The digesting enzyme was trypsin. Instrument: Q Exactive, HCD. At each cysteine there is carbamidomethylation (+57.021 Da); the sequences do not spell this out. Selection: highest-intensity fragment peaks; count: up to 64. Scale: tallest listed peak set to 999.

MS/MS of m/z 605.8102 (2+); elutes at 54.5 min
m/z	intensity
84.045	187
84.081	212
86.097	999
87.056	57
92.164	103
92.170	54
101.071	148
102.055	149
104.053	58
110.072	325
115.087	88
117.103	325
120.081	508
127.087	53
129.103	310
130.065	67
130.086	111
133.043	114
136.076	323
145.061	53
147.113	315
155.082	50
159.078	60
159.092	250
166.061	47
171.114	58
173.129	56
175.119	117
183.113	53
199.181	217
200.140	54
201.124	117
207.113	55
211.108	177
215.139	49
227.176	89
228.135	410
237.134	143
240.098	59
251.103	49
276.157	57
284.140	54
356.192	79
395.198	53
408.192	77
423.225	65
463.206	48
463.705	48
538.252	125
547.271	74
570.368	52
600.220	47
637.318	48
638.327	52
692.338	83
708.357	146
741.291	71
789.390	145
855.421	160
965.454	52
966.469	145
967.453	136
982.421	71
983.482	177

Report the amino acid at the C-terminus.
That is lysine (K).

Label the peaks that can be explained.
- E-H2O immonium, 84.045
- K-NH3 immonium, 84.081
- Q immonium, 101.071
- E immonium, 102.055
- F immonium, 120.081
- y1-H2O, 129.103
- y1-NH3, 130.086
- y1, 147.113
- a2, 200.140
- b2-NH3, 211.108
- b2, 228.135
- y2, 276.157
- b3, 356.192
- y3, 423.225
- y4, 538.252
- y9-H2O^2+, 547.271
- y5, 637.318
- y6, 708.357
- y7, 855.421
- y8-NH3, 966.469
- y8, 983.482

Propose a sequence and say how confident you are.
VQQFAVDFEK
Match probability: 0.99
Could also be: none in contention

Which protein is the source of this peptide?
Dynamin-1 (Dnm1, P39053), residues 333 to 342; the same sequence is also encoded elsewhere (other genes: 1).

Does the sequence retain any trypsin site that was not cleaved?
There are none.